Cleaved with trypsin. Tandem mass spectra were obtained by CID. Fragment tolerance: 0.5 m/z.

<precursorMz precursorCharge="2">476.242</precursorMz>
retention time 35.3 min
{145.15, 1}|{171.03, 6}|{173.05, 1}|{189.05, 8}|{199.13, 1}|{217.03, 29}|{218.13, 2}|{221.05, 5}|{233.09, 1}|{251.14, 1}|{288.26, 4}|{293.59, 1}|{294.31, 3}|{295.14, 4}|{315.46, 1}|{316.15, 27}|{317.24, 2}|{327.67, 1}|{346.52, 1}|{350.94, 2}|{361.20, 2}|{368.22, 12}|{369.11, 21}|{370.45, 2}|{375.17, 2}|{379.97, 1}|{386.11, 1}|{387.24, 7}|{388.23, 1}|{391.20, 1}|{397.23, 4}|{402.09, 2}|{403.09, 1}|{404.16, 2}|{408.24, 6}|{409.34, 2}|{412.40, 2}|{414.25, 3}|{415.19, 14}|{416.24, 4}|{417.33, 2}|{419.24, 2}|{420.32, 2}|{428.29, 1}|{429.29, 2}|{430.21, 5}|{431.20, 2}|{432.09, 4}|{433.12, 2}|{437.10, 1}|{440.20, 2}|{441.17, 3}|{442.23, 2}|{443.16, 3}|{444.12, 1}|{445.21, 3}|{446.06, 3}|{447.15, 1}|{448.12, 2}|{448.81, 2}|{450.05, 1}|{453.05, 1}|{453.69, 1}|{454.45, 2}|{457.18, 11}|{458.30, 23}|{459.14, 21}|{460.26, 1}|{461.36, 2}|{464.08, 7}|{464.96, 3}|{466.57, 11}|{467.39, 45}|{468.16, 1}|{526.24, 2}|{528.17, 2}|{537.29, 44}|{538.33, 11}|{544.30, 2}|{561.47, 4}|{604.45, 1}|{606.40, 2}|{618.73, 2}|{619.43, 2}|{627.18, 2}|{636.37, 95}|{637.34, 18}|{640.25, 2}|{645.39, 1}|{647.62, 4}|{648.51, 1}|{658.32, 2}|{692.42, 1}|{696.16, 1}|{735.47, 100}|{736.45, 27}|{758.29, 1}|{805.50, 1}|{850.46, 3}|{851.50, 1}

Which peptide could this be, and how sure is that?
  TDVVENFK | 0.99

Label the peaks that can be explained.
{"189.05": "a2", "217.03": "b2", "288.26": "a3", "294.31": "y2", "316.15": "b3", "368.22": "y6++", "387.24": "a4", "397.23": "b4-H2O", "408.24": "y3", "409.34": "y3 M+1", "415.19": "b4", "416.24": "b4 M+1", "467.39": "p-H2O++", "526.24": "b5-H2O", "537.29": "y4", "538.33": "y4 M+1", "544.30": "b5", "636.37": "y5", "637.34": "y5 M+1", "735.47": "y6", "736.45": "y6 M+1", "850.46": "y7", "851.50": "y7 M+1"}

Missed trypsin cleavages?
None present.